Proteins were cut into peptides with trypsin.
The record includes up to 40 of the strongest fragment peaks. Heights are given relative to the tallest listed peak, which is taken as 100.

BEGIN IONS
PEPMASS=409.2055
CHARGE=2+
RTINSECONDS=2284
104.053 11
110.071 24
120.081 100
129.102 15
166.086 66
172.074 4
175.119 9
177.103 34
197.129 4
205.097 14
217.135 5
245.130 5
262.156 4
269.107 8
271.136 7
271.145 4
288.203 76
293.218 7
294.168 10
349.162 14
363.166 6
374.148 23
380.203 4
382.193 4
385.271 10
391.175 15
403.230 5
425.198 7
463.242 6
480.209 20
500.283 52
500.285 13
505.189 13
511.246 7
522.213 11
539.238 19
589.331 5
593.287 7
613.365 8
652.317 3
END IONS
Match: NGVHMIF - fairly high
Chemical formula: C37H56N10O9S | Monoisotopic mass: 816.3952 Da | Bonds covered: 4 of 6 | Specificity: one end was not made by the enzyme
Marked peaks: 120.081: Imm-F, 166.086: y1, 110.071: Imm-H, 539.238: b5, 391.175: b4-NH3, 104.053: Imm-M, 522.213: b5-NH3, 511.246: a5, 425.198: internal-GVHM, 271.136: b3, 172.074: b2, 382.193: internal-HMI, 652.317: b6